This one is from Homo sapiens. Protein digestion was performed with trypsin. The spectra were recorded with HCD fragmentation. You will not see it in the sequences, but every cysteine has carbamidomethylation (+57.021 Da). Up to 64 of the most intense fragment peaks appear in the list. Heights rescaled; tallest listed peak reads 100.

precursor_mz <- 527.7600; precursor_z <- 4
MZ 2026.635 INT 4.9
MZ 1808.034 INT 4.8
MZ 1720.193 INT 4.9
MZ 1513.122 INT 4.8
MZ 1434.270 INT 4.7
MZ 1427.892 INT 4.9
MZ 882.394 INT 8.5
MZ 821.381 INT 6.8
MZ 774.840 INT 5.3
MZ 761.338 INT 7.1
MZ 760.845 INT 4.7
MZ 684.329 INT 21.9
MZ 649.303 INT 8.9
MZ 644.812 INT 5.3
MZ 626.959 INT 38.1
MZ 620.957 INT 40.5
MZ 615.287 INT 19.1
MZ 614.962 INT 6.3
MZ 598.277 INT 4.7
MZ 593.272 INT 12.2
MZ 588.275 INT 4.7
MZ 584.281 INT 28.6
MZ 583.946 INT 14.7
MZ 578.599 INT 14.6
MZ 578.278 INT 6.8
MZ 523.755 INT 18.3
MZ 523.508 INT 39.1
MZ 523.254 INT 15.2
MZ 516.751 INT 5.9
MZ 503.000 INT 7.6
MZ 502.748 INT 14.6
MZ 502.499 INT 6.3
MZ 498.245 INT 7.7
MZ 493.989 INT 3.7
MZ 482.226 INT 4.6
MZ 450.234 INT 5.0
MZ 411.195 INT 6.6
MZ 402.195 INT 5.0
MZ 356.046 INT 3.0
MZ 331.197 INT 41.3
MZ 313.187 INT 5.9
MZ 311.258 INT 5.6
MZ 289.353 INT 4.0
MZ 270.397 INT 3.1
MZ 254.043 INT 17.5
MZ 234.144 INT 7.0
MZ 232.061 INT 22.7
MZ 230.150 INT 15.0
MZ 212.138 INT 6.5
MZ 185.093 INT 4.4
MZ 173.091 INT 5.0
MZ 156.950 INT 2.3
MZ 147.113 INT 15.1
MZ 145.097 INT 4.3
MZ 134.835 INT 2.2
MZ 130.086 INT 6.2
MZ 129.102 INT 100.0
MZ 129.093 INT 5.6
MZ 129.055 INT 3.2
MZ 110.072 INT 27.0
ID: TKENGFDREPLHSEHPSK
Estimated confidence: 0.90
Bonds covered: 8 of 17; Source protein: Protein CBFA2T1 (RUNX1T1, Q06455); Protein positions: 248-265; Precursor neutral mass: 2107.011 Da; Residues whose order the peaks leave open: N4-L11, S13-H15
Fragment assignments: 110.072 imm. H | 129.102 y(1)-H2O | 130.086 y(1)-NH3 | 147.113 y(1) | 212.138 b(2)-H2O | 230.150 b(2) | 234.144 y(2) | 313.187 y(3)-H2O | 331.197 y(3) | 402.195 y(7)-H2O^2+ | 411.195 y(7)^2+ | 502.499 y(17)^4+ | 502.748 y(17)^4+ M+1 | 503.000 y(17)^4+ M+2 | 523.254 precursor-H2O^4+ | 523.508 precursor-NH3^4+ | 523.755 precursor-NH3^4+ M+1 | 583.946 y(15)^3+ | 584.281 y(15)^3+ M+1 | 593.272 b(15)^3+ | 626.959 y(16)^3+ | 684.329 y(6) | 821.381 y(7)